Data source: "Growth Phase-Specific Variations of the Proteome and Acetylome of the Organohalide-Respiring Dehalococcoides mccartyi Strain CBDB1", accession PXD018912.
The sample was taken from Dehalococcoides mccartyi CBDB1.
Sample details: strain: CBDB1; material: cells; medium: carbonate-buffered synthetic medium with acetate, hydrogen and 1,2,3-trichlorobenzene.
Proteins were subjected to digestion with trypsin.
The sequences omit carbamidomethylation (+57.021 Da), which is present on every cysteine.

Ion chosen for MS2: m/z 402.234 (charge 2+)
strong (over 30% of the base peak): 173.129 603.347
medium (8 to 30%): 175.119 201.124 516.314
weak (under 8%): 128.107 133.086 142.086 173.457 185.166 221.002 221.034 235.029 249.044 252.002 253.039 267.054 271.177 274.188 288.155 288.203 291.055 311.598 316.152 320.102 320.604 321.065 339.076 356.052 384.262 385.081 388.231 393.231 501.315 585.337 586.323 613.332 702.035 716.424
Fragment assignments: {"y1 +R": 175.119, "y2 +L": 288.203, "y4 +DL": 516.314, "y5 +S": 603.347, "b2 +SL": 201.124, "b3 +S": 288.155, "y2-NH3": 271.177, "y3-NH3": 384.262, "y5-H2O": 585.337, "y5-NH3": 586.323, "a2": 173.129, "parent-H2O(2+)": 393.231, "int. LSD": 316.152}
Interpretation: SLSDLLR
P(correct): 0.98
Lower-ranked matches: none found
Modified residues: none
Molecular formula: C34H62N10O12
Calculated monoisotopic mass: 802.4549 Da
Explained intensity: 80%
Cleavages seen: 4 of 6
Protein: DNA-directed RNA polymerase subunit beta' (rpoC, Q3ZX00)
Location: 382-388
Taxon: Dehalococcoides mccartyi
Measured neutral mass: 802.453 Da